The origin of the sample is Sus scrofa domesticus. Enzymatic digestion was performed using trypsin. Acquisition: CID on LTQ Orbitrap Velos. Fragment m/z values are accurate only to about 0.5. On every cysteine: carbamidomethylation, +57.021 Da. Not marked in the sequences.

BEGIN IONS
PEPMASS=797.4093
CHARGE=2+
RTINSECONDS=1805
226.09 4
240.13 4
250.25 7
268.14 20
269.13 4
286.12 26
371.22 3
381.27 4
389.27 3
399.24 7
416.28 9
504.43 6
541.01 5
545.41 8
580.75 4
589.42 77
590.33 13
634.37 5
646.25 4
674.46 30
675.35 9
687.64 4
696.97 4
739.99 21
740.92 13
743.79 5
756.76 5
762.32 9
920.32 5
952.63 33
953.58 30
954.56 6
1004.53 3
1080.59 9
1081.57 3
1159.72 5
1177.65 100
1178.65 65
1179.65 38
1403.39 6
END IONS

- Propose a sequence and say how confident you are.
  DSTIPKYDEEKLR, probability 0.99

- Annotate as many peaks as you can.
  286.12	b(3)-18
389.27	a(4)
399.24	b(4)-18
416.28	y(3)
541.01	y(8)^2+
545.41	y(4)
589.42	y(9)^2+
674.46	y(5)
675.35	y(5) isotope
739.99	y(12)^2+
952.63	y(7)
1080.59	y(8)
1081.57	y(8) isotope
1159.72	y(9)-18
1177.65	y(9)